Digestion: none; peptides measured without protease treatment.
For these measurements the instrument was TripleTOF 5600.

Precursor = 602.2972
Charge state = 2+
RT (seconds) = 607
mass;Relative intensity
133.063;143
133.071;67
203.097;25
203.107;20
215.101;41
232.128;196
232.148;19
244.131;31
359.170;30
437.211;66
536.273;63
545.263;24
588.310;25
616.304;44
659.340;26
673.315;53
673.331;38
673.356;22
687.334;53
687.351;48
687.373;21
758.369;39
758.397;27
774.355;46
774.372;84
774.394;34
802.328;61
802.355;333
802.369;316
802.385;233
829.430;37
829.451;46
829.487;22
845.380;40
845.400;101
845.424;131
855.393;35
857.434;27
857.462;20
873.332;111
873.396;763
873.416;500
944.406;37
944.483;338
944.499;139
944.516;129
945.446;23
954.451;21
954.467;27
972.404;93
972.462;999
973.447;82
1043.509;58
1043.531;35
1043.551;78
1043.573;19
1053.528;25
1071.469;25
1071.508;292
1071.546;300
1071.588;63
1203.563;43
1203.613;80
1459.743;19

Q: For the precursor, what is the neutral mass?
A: In daltons, 1202.580, from (m/z − 1.00728) × 2.

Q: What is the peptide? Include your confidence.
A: DSRVSAGEAVVN
Confidence in the match: firm, 99%

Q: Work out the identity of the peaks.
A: y1 = 133.063; y2-NH3 = 215.101; y2 = 232.128; b3 = 359.170; b9++ = 437.211; b11++ = 536.273; b5 = 545.263; y6 = 588.310; b6 = 616.304; y7 = 659.340; b7 = 673.331; a8 = 774.372; b8 = 802.369; y9 = 845.424; b9-H2O = 855.393; b9 = 873.416; a10 = 944.483; b10-H2O = 954.467; b10 = 972.462; a11 = 1043.551; b11-H2O = 1053.528; b11 = 1071.546; p = 1203.613

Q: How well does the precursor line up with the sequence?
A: Since the calculated m/z is 602.3018, the error works out to -7.7 ppm.